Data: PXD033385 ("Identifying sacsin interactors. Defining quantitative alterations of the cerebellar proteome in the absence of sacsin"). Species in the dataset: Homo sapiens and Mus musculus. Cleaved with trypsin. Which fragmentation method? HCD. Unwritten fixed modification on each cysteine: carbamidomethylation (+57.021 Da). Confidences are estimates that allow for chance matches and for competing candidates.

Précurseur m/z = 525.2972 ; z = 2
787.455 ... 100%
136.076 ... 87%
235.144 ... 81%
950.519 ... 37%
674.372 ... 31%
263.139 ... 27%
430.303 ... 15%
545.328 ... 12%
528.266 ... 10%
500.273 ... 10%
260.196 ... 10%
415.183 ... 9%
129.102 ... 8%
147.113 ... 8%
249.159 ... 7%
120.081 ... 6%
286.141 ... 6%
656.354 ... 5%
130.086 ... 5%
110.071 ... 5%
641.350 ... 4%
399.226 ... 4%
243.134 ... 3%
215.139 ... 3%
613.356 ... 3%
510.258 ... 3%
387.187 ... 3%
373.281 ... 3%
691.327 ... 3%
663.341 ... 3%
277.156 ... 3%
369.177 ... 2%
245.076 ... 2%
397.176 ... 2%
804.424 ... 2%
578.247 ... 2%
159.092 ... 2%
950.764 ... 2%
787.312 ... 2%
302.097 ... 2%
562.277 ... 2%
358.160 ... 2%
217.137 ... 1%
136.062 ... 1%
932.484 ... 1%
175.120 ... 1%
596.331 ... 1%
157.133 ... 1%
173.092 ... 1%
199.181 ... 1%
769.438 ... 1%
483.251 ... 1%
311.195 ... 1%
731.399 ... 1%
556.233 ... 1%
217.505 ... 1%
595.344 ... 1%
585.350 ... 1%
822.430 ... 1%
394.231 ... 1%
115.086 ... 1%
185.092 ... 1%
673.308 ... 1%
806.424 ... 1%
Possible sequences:
1. VYLEDGLIK - confident
Modifications: none
Chemical formula: C49H80N10O15
Error: -0.6 ppm
Explained intensity: 83%
Cleavages seen: 8 of 8
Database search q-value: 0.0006
Termini: one end was not made by the enzyme
Order not fixed by the main ion series: none
Peak assignments: y1 +K (147.113), y2 +I (260.196), y3 +L (373.281), y4 +G (430.303), y5 +D (545.328), y6 +E (674.372), y7 +L (787.455), y7^2 (394.231), y8 +Y (950.519), b2 +VY (263.139), y1-18 (129.102), y1-17 (130.086), y7-18 (769.438), a2 (235.144), LE-28 internal (215.139), LE internal (243.134), ED internal (245.076), YL-28 internal (249.159), YL internal (277.156), DGL internal (286.141), EDG internal (302.097), LED internal (358.160), DGLI internal (399.226), LEDG internal (415.183), immonium Y (136.076)